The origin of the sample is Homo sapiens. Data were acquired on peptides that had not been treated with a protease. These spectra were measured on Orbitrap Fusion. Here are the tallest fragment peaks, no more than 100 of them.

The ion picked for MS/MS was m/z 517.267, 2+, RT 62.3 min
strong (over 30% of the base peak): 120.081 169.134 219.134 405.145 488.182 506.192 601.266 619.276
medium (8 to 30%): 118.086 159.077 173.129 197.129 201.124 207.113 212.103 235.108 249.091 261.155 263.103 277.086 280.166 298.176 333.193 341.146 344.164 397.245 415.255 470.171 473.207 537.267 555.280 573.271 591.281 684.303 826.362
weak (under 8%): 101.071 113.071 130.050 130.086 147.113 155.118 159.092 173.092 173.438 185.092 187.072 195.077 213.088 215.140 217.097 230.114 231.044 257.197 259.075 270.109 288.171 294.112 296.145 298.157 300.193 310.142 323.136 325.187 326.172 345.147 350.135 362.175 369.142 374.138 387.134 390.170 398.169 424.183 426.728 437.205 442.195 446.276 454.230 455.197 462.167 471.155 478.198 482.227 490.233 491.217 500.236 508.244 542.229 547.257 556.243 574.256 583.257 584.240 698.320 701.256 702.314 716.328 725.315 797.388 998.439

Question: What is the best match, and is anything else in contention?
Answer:
1. M[+15.9949]EQTLPVTV: 99%

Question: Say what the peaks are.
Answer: {"118.09": "y1 +V", "219.13": "y2 +T", "415.26": "y4 +PV", "277.09": "b2 +M[+15.9949]E", "405.15": "b3 +Q", "506.19": "b4 +T", "619.28": "b5 +L", "716.33": "b6 +P", "201.12": "y2-18", "300.19": "y3-18", "397.25": "y4-18", "213.09": "b2-64", "259.08": "b2-18", "341.15": "b3-64", "387.13": "b3-18", "442.20": "b4-64", "488.18": "b4-18", "555.28": "b5-64", "601.27": "b5-18", "698.32": "b6-18", "797.39": "b7-18", "249.09": "a2", "478.20": "a4", "591.28": "a5", "169.13": "int(PV-28)", "197.13": "int(PV)", "212.10": "int(QT-18)", "215.14": "int(TL)", "230.11": "int(QT)", "280.17": "int(PVT-18)", "298.18": "int(PVT)", "101.07": "imm(Q)"}

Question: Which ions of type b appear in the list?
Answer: b2, b3, b4, b5 and b6.

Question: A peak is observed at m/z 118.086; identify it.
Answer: m/z 118.086 corresponds to y1, i.e. the last residue (V), charge 1+.

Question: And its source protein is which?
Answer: 116 kDa U5 small nuclear ribonucleoprotein component (EFTUD2, Q15029), residues 105 to 113.